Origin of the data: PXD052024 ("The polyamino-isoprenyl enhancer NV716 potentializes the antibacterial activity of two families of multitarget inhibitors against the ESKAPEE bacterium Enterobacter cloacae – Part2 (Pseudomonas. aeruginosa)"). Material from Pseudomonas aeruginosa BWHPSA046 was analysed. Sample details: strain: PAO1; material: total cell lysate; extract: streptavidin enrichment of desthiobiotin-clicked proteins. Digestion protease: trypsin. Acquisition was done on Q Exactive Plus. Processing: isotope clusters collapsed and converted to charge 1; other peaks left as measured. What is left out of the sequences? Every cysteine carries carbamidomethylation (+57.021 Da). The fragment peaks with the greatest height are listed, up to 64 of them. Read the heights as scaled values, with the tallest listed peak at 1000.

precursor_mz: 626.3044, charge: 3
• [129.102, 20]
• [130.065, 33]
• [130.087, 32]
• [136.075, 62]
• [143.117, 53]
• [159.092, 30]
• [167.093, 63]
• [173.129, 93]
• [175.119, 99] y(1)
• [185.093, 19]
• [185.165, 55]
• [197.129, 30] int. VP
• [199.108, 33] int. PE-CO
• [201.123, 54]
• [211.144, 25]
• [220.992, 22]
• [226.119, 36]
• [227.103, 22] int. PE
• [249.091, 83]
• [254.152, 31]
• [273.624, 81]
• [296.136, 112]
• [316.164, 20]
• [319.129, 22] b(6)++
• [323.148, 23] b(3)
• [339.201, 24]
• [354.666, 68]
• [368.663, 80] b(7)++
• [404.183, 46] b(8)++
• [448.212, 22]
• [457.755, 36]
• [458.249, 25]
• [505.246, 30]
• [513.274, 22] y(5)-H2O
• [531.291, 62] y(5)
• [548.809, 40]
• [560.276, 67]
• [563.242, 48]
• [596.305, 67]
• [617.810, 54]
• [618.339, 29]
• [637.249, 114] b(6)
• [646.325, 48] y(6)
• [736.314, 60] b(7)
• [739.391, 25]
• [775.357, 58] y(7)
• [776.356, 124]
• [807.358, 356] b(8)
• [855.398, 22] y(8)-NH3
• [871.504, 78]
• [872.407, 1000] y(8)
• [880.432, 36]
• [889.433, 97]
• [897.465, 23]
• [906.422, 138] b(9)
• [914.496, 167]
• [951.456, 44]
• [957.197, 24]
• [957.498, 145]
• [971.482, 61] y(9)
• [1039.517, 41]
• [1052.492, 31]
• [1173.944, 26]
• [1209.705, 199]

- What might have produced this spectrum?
  HANPCGVAVVPEDEGGIR, probability 99%

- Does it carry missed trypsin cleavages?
  No missed cleavages.